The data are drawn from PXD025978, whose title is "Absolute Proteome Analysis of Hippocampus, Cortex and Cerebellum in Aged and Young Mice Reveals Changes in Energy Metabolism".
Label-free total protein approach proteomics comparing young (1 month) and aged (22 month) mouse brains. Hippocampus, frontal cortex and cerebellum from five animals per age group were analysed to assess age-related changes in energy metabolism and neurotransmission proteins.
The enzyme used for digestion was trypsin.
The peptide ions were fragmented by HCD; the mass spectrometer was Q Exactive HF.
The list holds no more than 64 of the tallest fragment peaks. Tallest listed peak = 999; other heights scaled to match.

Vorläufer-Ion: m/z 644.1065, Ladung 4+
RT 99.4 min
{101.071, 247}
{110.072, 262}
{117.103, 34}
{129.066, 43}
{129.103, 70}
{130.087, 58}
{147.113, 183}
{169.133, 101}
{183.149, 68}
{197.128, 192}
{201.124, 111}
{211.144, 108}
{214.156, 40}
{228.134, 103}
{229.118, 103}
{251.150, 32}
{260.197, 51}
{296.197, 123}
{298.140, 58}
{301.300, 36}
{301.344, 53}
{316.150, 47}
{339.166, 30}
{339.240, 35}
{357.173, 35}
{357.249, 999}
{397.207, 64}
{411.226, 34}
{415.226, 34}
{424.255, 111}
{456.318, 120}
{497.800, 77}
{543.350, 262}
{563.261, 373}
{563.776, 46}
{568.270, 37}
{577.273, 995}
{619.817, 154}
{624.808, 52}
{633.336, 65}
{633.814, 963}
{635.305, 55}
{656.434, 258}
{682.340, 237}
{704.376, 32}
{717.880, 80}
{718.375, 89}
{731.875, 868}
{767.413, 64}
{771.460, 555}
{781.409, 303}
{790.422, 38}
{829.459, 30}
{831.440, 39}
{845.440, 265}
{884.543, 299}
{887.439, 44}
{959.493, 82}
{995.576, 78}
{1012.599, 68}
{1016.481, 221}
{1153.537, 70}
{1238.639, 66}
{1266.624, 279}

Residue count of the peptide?
Peptide length = 23 residues.

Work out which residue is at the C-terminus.
It is lysine (K).

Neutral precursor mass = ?
With 1.00728 as the proton mass, (m/z − 1.00728) × 4 = 2572.397 Da.

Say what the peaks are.
357.249: y3
577.273: b10^2+
633.814: b11^2+
731.875: b13^2+
771.460: y7
563.261: b4
781.409: b14^2+
884.543: y8
1266.624: b11
845.440: b15^2+
543.350: y5
110.072: immonium H
656.434: y6
101.071: immonium Q
682.340: b12^2+
1016.481: b9
197.128: internal-PV
147.113: y1
296.197: internal-PVV
456.318: y4
424.255: internal-PVVQ
201.124: internal-LS
211.144: internal-IP
229.118: internal-VE
228.134: internal-VQ
169.133: internal-PV-28
959.493: b17^2+
995.576: y9-17
497.800: y9-18^2+
129.103: y1-18
1153.537: b10
1012.599: y9
183.149: internal-IP-28
633.336: internal-PGVEHI
130.087: y1-17
298.140: internal-DLS-18
624.808: b11-18^2+
260.197: y2
316.150: internal-DLS
887.439: b8
568.270: b10-18^2+
357.173: b6-18^2+
339.240: y3-18
251.150: internal-HI

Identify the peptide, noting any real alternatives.
RYQDAPGVEHIPVVQIDLSVPLK 0.99

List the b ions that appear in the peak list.
b4, b8, b9, b10, b11, b12, b13, b14, b15 and b17.

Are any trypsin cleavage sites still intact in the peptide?
Yes; the enzyme missed 1, after R1.

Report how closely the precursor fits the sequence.
m/z (calc) = 644.1076; error = -1.7 ppm.